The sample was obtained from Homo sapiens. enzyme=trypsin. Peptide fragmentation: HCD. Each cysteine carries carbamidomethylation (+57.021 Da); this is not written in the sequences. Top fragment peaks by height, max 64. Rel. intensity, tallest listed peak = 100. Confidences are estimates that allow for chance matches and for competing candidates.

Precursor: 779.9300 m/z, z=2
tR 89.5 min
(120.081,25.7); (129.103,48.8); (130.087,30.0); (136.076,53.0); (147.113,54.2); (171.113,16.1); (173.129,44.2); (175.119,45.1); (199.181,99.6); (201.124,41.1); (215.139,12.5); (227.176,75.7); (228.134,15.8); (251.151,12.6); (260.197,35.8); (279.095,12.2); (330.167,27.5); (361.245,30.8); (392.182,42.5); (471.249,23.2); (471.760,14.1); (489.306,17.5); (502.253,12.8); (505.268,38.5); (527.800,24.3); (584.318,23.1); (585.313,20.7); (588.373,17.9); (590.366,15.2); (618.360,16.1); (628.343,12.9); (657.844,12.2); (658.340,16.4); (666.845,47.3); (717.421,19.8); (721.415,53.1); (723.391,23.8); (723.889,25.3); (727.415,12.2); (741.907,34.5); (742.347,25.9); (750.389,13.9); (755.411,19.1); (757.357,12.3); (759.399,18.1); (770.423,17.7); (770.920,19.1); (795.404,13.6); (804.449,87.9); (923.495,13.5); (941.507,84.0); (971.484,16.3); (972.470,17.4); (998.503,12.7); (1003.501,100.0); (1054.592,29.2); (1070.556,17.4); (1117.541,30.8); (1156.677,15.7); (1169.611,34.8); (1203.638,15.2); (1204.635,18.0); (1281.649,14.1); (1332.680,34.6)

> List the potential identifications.
ILYDLHSEVQTLK
ID confidence: 99%
Other candidates: nothing close

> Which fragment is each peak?
y1-18 at 129.103; y1-17 at 130.087; imm(Y) at 136.076; y1 at 147.113; a2 at 199.181; int(TL) at 215.139; b2 at 227.176; int(VQ) at 228.134; int(LH) at 251.151; y2 at 260.197; y3 at 361.245; int(LYD) at 392.182; y4 at 489.306; b4 at 505.268; y9^2+ at 527.800; y10^2+ at 585.313; y5 at 588.373; y11-18^2+ at 657.844; y11-18^2+ isotope at 658.340; y11^2+ at 666.845; y6 at 717.421; y12^2+ at 723.391; y12^2+ isotope at 723.889; a6 at 727.415; b6 at 755.411; precursor-18^2+ at 770.920; y7 at 804.449; y8-18 at 923.495; y8 at 941.507; b8 at 971.484; y9 at 1054.592; b9 at 1070.556; y10 at 1169.611; b11-18 at 1281.649; y11 at 1332.680

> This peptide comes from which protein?
Spindle and kinetochore-associated protein 3 (SKA3, Q8IX90), residues 43 to 55.

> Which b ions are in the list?
b2, b4, b6, b8 and b9.

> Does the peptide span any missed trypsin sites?
Missed cleavages: none.